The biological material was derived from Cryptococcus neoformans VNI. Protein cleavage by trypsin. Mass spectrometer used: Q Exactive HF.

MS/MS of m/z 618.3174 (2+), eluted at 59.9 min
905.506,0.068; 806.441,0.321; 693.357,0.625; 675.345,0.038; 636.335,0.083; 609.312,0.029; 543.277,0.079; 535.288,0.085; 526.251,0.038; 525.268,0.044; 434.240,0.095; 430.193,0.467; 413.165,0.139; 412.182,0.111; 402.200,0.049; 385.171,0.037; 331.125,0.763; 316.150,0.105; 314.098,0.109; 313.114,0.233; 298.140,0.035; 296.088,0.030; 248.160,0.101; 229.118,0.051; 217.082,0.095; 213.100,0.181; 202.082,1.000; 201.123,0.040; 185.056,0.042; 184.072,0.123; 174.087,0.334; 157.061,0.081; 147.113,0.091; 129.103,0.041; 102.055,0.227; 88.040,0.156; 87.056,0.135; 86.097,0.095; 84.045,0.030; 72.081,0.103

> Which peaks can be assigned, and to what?
y1 at 147.113; y2 at 248.160; y3 at 434.240; y4 at 535.288; y5 at 636.335; y6 at 693.357; y7 at 806.441; y8 at 905.506; b2 at 202.082; b3 at 331.125; b4 at 430.193; b5 at 543.277; y1-H2O at 129.103; y6-H2O at 675.345; b2-H2O at 184.072; b2-NH3 at 185.056; b3-H2O at 313.114; b3-NH3 at 314.098; b4-H2O at 412.182; b4-NH3 at 413.165; b5-H2O at 525.268; b5-NH3 at 526.251; a1 at 87.056; a2 at 174.087; a4 at 402.200; prec-H2O^2 at 609.312; internal-EV-CO at 201.123; internal-SE at 217.082; internal-EV at 229.118; internal-SEV-H2O at 298.140; internal-SEV at 316.150; Imm-V at 72.081; Imm-E-H2O at 84.045; Imm-L/I at 86.097; Imm-E at 102.055

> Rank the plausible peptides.
NSEVLGTTWTK
Estimated confidence: 99%